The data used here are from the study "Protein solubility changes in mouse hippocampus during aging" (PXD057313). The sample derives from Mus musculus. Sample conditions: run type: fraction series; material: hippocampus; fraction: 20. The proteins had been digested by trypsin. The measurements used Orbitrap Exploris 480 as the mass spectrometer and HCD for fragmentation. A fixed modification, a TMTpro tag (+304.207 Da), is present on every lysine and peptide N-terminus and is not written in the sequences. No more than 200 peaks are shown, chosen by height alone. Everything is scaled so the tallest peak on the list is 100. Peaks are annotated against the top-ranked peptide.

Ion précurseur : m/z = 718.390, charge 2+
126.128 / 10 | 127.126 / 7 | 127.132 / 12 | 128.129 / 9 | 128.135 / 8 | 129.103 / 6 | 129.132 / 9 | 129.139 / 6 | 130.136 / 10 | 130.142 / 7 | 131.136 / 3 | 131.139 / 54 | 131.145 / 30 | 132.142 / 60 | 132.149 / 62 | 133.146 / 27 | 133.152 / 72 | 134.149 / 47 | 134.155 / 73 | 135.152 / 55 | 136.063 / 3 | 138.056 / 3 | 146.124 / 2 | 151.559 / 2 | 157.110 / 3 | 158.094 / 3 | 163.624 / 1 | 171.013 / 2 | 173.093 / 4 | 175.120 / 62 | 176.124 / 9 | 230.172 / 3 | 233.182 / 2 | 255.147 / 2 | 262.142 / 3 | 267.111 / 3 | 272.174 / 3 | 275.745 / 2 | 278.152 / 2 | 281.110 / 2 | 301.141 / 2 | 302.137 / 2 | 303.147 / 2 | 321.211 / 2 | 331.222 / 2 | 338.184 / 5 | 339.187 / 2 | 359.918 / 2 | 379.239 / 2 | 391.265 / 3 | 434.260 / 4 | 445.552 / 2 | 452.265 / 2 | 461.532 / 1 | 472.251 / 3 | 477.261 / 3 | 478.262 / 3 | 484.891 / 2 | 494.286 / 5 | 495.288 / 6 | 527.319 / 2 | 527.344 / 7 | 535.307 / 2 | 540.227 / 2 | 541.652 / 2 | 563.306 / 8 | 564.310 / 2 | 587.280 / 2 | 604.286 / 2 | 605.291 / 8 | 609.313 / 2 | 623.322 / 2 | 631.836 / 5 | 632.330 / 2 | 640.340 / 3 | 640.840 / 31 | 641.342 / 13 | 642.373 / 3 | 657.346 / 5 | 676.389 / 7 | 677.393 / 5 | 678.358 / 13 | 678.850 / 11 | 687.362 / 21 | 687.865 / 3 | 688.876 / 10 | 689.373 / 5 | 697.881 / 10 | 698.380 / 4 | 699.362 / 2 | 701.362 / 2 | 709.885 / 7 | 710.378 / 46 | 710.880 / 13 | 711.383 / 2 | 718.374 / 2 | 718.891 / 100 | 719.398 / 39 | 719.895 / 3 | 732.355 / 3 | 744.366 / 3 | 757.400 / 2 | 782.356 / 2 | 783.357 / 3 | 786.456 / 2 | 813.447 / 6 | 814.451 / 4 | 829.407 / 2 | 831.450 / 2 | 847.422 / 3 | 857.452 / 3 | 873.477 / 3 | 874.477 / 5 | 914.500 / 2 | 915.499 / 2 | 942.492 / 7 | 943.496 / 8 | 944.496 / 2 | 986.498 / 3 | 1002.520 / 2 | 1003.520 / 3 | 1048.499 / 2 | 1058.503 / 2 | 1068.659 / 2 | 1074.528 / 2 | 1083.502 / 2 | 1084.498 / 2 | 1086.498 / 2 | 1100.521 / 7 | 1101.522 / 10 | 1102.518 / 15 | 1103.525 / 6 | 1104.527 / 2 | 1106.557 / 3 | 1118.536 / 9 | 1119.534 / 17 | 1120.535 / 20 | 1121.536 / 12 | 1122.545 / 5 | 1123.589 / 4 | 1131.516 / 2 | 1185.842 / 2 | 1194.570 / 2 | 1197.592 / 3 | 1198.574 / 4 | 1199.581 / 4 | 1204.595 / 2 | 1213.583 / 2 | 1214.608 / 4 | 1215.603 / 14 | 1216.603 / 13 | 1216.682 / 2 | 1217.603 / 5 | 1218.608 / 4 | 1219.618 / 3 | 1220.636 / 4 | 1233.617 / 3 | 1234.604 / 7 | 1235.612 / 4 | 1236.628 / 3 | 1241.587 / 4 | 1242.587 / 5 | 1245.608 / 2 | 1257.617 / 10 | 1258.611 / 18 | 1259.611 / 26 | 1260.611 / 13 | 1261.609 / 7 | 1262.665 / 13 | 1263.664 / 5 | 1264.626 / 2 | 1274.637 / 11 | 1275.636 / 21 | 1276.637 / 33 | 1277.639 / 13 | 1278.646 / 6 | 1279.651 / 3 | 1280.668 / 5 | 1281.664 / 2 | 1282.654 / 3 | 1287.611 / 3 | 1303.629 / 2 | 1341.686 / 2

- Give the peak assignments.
  y1 = 175.120, y2 = 331.222, y3 = 494.286, y6 = 873.477, y7 = 1002.520, b1 = 434.260, b2 = 563.306, b3 = 676.389, b4 = 813.447, b5 = 942.492, y1-H2O = 157.110, y1-NH3 = 158.094, y3-NH3 = 477.261, a2 = 535.307, a5 = 914.500, reporter ion = 126.128, reporter ion = 127.126, reporter ion = 127.132, reporter ion = 128.129, reporter ion = 128.135, reporter ion = 129.132, reporter ion = 129.139, reporter ion = 130.136, reporter ion = 130.142, reporter ion = 131.136, reporter ion = 131.139, reporter ion = 131.145, reporter ion = 132.142, reporter ion = 132.149, reporter ion = 133.146, reporter ion = 133.152, reporter ion = 134.149, reporter ion = 134.155, reporter ion = 135.152, y1 M+1 = 176.124, b2 M+1 = 564.310, b3 M+1 = 677.393, b4 M+1 = 814.451, a5 M+1 = 915.499, b5 M+1 = 943.496, b5 M+2 = 944.496, y7 M+1 = 1003.520

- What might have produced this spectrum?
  {"EEIHEYRR": "confident"}

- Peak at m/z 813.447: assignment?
  For m/z 813.447, the assignment is b4: the first 4 residues (EEIH), charge 1+.

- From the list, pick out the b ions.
  b1, b2, b3, b4 and b5.

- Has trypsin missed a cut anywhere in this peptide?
  Total missed: 1 (after R7).